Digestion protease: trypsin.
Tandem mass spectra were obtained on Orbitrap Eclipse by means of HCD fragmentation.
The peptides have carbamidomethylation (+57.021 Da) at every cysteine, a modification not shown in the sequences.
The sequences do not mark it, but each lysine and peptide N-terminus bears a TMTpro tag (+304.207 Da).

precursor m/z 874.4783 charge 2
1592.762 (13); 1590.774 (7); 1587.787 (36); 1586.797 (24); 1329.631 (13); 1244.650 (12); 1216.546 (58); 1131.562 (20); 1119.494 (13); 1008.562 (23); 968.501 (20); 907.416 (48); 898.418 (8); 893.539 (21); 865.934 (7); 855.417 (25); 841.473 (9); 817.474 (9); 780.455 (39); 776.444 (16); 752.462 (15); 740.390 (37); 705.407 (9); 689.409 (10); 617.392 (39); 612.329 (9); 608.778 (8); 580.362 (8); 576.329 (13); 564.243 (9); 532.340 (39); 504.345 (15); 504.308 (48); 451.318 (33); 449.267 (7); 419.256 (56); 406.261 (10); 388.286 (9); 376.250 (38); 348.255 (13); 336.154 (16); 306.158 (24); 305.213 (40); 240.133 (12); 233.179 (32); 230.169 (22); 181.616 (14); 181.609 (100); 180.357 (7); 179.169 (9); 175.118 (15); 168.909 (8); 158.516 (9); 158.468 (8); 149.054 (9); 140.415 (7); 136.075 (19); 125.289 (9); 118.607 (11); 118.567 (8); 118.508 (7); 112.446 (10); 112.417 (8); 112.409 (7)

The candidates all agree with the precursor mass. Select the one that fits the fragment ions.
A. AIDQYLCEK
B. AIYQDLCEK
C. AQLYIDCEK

It is C, AQLYIDCEK. The number of matched b and y ions is 5 for A, 7 for B and 13 for C.

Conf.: 0.99
Annotation: 136.075 is Imm-Y | 305.213 is cleaved tag | 348.255 is a1 | 376.250 is b1 | 451.318 is y1 | 504.308 is b2 | 580.362 is y2 | 617.392 is b3 | 740.390 is y3 | 752.462 is a4 | 780.455 is b4 | 855.417 is y4 | 893.539 is b5 | 968.501 is y5 | 1008.562 is b6 | 1131.562 is y6 | 1244.650 is y7